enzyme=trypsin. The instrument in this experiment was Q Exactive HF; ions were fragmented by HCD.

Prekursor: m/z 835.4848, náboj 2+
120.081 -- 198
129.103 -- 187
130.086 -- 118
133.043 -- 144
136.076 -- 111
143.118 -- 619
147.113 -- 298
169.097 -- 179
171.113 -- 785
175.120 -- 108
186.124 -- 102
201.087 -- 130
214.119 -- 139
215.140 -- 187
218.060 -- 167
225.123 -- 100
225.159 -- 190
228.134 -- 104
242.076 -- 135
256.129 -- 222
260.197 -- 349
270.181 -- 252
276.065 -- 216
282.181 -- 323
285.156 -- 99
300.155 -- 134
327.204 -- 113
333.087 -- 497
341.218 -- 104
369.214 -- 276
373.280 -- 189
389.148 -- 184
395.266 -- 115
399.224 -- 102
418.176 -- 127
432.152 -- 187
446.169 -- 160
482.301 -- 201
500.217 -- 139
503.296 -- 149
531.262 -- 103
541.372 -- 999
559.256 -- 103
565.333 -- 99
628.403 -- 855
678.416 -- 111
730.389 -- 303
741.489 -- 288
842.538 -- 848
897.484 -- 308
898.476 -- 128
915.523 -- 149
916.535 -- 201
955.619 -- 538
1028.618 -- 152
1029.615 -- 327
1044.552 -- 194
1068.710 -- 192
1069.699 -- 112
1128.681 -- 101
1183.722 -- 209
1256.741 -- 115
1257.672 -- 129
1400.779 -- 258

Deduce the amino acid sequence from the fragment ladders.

Precursor neutral mass is 1668.955 Da (m/z 835.4848, charge state 2+).

Here is the y series, read from the C-terminus and starting from water plus a proton (19.018):
y1 147.113: +128.095 = K
y2 260.197: +113.084 = L/I
y3 373.280: +113.083 = L/I
y5 541.372: +168.092 = a gap that could be A + P
y6 628.403: +87.031 = S
y7 741.489: +113.086 = L/I
y8 842.538: +101.049 = T
y9 955.619: +113.081 = L/I
y10 1068.710: +113.091 = L/I
y11 1183.722: +115.012 = D
y13 1400.779: +217.057 = a gap that could be C(+57.02) + G
From the final y ion to the whole peptide (MH+): 269.18 = a gap that could be L/I + R

b fragments, read from the N-terminus, starting with one proton (1.007):
b2 171.113: +170.106 = a gap that could be A + V, or G + L/I
b3 270.181: +99.068 = V
b4 327.204: +57.023 = G

b 327.204 plus y 1183.722 differs from the neutral mass plus two protons by 160.04 = C(+57.02)

Putting the steps together: <gap 170.106>VGC[Carbamidomethyl]DLLTLS<gap 168.092>LLK. This is not a full sequence. Mass does not tell L from I, so L stands for either.

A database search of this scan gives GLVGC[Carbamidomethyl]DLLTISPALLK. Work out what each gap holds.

170.106: GL, 170.106 by calculation
168.092: PA, 168.090 by calculation
The peptide's calculated mass is 1668.948 Da.

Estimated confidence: high
Interpreted peaks: 147.113: y(1), 260.197: y(2), 373.280: y(3), 541.372: y(5), 628.403: y(6), 741.489: y(7), 842.538: y(8), 955.619: y(9), 1068.710: y(10), 1183.722: y(11), 1400.779: y(13), 171.113: b(2), 270.181: b(3), 327.204: b(4), 129.103: y(1)-H2O, 130.086: y(1)-NH3, 143.118: a(2), 169.097: int(PA), 215.140: int(LT), 218.060: int(GC[Carbamidomethyl]), 256.129: int(SPA), 276.065: int(C[Carbamidomethyl]D), 282.181: int(PAL), 333.087: int(GC[Carbamidomethyl]D), 369.214: int(ISPA), 389.148: int(C[Carbamidomethyl]DL), 395.266: int(PALL), 399.224: int(TISP), 432.152: int(VGC[Carbamidomethyl]D), 446.169: int(GC[Carbamidomethyl]DL), 133.043: Imm-C(cam)
Probable second peptide in the scan: ELGINVFPSLVYYR [z=2] - 175.120: y(1), 300.155: b(3), 897.484: y(7), 1044.552: y(8), 1257.672: y(10)